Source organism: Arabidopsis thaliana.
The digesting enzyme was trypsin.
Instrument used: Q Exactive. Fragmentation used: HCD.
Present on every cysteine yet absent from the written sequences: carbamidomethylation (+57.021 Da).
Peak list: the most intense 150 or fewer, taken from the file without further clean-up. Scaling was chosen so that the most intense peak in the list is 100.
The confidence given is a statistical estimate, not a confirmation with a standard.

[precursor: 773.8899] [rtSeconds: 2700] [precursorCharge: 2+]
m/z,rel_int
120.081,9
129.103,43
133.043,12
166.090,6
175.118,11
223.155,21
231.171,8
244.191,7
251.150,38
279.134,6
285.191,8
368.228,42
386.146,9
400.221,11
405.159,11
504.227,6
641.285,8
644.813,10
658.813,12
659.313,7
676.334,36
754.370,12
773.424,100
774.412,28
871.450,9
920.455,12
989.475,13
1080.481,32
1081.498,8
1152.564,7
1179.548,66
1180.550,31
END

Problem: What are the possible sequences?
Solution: KGVDEFPFCVHLV (0.99)

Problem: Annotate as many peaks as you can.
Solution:
- 120.081: imm. F
- 133.043: imm. C(cam)
- 223.155: internal HL-CO
- 231.171: y2
- 251.150: internal HL
- 285.191: b3
- 368.228: y3
- 400.221: b4
- 405.159: internal PFC
- 504.227: internal PFCV
- 641.285: internal PFCVH
- 658.813: b11++
- 659.313: b11++ isotope
- 676.334: b6
- 754.370: internal PFCVHL
- 871.450: y7
- 920.455: b8
- 1080.481: b9
- 1179.548: b10
- 1180.550: b10 isotope

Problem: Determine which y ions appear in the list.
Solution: y2, y3 and y7.

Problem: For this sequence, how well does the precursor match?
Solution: Compared with the calculated m/z (773.8898), the error amounts to +0.2 ppm.